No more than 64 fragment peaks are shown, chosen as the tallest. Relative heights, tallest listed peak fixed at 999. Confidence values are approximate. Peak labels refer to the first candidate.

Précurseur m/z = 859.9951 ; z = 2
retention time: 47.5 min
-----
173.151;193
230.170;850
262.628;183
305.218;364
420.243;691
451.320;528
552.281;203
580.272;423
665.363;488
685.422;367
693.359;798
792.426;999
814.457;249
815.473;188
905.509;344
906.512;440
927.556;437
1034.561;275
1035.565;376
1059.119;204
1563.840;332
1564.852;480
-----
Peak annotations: 451.32 y1, 685.42 y3, 814.46 y4, 927.56 y5, 420.24 b1, 580.27 b2, 693.36 b3, 792.43 b4, 905.51 b5, 1034.56 b6, 552.28 a2, 665.36 a3, 305.22 whole tag
Interpretation: (tmtpro)-DC(cam)LVLESFK(tmtpro), probable
Modified residues: a TMTpro tag on the N-terminus, carbamidomethylation on C2 and a TMTpro tag on K9
Chemical formula: C65[13C]14H129N13[15N]4O22S
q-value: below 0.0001
Taxon: Mus musculus
Order taken from the database: S7-F8

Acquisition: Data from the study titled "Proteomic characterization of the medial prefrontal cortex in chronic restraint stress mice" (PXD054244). The biological material was derived from Mus musculus. Recorded for this sample: material: medial prefrontal cortex. Cleaved with trypsin. Which instrument? Orbitrap Fusion Lumos.